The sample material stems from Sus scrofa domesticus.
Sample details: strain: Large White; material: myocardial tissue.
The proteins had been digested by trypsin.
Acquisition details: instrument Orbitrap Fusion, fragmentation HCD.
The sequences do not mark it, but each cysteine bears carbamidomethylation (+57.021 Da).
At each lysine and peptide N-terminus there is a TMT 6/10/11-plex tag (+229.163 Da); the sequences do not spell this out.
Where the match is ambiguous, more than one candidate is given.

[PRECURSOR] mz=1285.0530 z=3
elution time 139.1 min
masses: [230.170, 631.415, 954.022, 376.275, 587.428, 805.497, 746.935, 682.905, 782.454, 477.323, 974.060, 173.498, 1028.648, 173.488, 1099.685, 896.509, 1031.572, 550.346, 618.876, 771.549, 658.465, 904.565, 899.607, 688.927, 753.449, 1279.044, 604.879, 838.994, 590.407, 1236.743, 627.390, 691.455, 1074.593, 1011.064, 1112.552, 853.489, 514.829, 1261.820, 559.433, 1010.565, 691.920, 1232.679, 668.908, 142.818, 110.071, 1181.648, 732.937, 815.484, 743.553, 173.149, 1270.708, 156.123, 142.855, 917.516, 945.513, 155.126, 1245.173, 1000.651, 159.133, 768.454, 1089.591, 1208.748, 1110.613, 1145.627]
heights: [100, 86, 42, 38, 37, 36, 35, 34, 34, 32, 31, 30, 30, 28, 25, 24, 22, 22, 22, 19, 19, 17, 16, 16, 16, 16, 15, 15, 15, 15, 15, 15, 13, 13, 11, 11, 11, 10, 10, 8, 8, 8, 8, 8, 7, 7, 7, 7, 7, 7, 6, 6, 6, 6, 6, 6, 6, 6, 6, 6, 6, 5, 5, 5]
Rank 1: KALQEAHQQALDDLQAEEDKVNTLTK
Confidence: confident
Modified residues: only the fixed ones; Precursor mass error: -0.8 ppm; Cleavages seen: 24 of 25; Observed mass: 3852.137 Da; Order not shown by the fragments: A16-E17
Explained peaks: 110.071: imm. H; 230.170: tag ion; 376.275: y1; 477.323: y2; 514.829: b5²⁺; 550.346: b6²⁺; 559.433: a1; 587.428: b1; 590.407: y3; 618.876: b7²⁺; 631.415: y7²⁺; 658.465: b2; 682.905: b8²⁺; 688.927: y8²⁺; 691.455: y4; 743.553: a3; 746.935: b9²⁺; 753.449: y9²⁺; 771.549: b3; 782.454: b10²⁺; 805.497: y5; 838.994: b11²⁺; 853.489: y11²⁺; 896.509: b12²⁺; 899.607: b4; 904.565: y6; 917.516: y12²⁺; 945.513: b13-NH3²⁺; 954.022: b13²⁺; 974.060: y13²⁺; 1000.651: a5; 1010.565: b14²⁺; 1011.064: b14²⁺ 13C; 1028.648: b5; 1031.572: y14²⁺; 1074.593: b15²⁺; 1099.685: b6; 1145.627: y16²⁺; 1208.748: a7; 1236.743: b7; 1245.173: y18²⁺; 1261.820: y7; 1279.044: prec-H2O³⁺